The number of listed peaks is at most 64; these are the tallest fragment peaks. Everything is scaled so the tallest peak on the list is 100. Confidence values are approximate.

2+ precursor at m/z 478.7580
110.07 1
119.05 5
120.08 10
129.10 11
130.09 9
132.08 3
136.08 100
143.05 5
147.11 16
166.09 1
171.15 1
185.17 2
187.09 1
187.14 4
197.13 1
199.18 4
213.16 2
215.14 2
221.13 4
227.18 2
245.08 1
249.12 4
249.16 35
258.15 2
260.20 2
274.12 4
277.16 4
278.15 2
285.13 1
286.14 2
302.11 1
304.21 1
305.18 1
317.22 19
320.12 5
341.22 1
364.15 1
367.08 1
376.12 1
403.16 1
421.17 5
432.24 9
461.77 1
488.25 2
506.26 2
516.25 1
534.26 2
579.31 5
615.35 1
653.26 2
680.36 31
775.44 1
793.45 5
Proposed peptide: YLTFDGLK
Probability: 0.99
PTMs: none
Molecular formula: C46H69N9O13
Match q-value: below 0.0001
Protein: von Willebrand factor (VWF, P04275)
Location: 875-882
Termini: one end was not made by the enzyme
Fragment annotation: 136.08 = Y immonium | 249.16 = a2 | 680.36 = y6 | 317.22 = y3 | 147.11 = y1 | 129.10 = y1-H2O | 120.08 = F immonium | 432.24 = y4 | 130.09 = y1-NH3 | 793.45 = y7 | 421.17 = internal TFDG | 579.31 = y5 | 320.12 = internal FDG | 221.13 = internal TF-CO | 249.12 = internal TF | 187.14 = internal LT-CO | 277.16 = b2 | 215.14 = internal LT | 286.14 = internal DGL | 260.20 = y2 | 364.15 = internal TFD | 197.13 = internal LT-H2O | 775.44 = y7-H2O

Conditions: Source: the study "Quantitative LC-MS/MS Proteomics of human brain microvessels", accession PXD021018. The sample was obtained from Homo sapiens. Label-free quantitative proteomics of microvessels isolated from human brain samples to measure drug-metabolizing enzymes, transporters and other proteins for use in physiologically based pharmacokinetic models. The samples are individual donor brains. Sample conditions: material: brain microvessels; extract: tryptic peptides (FASP). The proteins were cleaved with trypsin. Spectra were recorded on Q Exactive HF using HCD fragmentation.